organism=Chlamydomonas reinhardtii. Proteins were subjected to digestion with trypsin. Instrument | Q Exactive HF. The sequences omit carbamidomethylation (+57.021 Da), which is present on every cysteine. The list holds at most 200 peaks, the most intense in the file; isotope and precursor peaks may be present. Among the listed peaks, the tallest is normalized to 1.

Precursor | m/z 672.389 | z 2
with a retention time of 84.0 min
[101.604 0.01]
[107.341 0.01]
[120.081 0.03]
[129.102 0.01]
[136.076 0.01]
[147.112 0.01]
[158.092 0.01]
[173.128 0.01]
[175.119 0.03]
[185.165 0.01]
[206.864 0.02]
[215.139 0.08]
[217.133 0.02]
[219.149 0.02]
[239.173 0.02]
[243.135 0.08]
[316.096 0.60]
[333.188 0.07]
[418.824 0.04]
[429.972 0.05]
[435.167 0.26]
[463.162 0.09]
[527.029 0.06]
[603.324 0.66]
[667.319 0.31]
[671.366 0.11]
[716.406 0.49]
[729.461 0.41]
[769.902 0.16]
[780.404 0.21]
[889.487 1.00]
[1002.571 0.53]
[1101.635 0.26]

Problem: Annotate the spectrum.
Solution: 158.092 -> y1-17 | 175.119 -> y1 | 215.139 -> a2 | 243.135 -> b2 | 333.188 -> y3 | 729.461 -> y7 | 889.487 -> y8 | 1002.571 -> y9 | 1101.635 -> y10

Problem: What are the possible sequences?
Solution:
  ELVICGLLLASR [confident, 99%]

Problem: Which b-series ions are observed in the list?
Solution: b2.